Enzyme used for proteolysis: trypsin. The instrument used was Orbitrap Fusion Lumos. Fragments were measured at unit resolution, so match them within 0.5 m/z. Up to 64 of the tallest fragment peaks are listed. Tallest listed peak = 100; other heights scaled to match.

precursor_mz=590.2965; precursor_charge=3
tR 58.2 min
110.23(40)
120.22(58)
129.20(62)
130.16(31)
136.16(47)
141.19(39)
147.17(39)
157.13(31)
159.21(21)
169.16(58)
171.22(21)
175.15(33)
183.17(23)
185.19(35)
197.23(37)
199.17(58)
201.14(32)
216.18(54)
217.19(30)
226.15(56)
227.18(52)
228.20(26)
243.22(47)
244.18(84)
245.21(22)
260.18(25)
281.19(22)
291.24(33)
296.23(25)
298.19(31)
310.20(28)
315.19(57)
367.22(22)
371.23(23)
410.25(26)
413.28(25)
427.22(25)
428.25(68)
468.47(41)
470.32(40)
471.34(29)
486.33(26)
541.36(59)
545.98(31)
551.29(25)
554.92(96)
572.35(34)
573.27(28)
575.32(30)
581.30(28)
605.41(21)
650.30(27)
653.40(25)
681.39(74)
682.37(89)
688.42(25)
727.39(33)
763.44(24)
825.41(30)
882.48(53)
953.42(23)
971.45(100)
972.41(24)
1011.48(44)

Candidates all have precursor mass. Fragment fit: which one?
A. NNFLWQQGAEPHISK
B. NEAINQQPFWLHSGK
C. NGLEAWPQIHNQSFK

Answer: B
Match counts for b and y ions: 3 for A, 10 for B and 1 for C.

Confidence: 0.99
Marked peaks:
110.23 imm(H)
120.22 imm(F)
147.17 y1
159.21 imm(W)
216.18 a2
226.15 b2-18
244.18 b2
291.24 y3
315.19 b3
367.22 y9^3
428.25 y4 or b4
486.33 y8^2
541.36 y5
605.41 y10-18^2
653.40 b6-17
727.39 y6
763.44 y13^2
971.45 y8
972.41 y8 M+1